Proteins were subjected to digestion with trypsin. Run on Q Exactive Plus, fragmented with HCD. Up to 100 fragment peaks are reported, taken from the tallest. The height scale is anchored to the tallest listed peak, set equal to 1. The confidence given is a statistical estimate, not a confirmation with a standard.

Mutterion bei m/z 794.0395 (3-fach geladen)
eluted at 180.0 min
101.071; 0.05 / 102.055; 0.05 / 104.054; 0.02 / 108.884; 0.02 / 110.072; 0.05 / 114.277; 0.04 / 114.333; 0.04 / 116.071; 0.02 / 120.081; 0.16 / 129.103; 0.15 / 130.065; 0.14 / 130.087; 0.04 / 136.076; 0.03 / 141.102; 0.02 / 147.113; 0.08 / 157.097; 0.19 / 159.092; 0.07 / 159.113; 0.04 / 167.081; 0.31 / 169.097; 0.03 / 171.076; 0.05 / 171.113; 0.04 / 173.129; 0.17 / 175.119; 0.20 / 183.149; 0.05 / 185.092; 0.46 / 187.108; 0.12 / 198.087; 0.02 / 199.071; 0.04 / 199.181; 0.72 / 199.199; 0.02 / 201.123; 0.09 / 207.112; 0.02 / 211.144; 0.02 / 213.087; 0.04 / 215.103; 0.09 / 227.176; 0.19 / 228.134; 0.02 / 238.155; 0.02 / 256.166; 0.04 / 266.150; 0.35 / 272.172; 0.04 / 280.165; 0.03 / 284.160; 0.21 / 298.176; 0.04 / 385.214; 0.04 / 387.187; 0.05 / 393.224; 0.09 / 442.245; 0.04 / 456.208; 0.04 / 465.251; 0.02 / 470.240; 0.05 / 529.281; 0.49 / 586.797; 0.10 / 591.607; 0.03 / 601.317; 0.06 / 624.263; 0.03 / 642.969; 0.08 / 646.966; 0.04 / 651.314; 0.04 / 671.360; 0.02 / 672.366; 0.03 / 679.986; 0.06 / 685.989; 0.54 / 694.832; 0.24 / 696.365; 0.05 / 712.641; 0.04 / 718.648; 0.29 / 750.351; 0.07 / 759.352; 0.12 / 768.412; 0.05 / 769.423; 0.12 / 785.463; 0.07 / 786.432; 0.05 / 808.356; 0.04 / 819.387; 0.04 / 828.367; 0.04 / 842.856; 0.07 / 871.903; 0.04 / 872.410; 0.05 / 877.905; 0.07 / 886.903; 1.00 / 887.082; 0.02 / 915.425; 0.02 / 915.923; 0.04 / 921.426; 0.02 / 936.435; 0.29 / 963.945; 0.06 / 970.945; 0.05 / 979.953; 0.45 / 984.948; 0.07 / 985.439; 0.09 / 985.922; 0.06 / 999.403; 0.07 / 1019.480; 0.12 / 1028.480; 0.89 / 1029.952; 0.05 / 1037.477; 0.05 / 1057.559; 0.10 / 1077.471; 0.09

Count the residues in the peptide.
Peptide length = 21 residues.

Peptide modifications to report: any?
Affirmative: phosphorylation on S7.

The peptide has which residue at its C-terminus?
Arginine, i.e. R.

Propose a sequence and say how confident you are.
LLPSVWS(ph)ESEDGAGSPPPYRR (99%)

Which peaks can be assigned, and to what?
886.903 y16-H3PO4++
1028.480 y19-H3PO4++
199.181 a2
529.281 y10++
185.092 int(PS)
979.953 y18-H3PO4++
266.150 int(PSV-H2O)
167.081 int(PS-H2O)
936.435 y17-H3PO4++
718.648 y19+++
694.832 y13++
284.160 int(PSV)
175.119 y1
227.176 b2
157.097 int(PS-CO)
759.352 y14++
187.108 int(SV)
586.797 y11++
1057.559 y10
1077.471 y19++
393.224 y6++
159.092 Imm-W
750.351 y14-H2O++
842.856 y15++
470.240 int(PSVW)
102.055 Imm-E
183.149 int(LP-CO)
768.412 y6-NH3
298.176 int(LPS)
651.314 y12++
159.113 int(SV-CO)
136.076 Imm-Y
169.097 int(SV-H2O)
280.165 int(LPS-H2O)
211.144 int(LP)
671.360 y5-NH3
465.251 y8++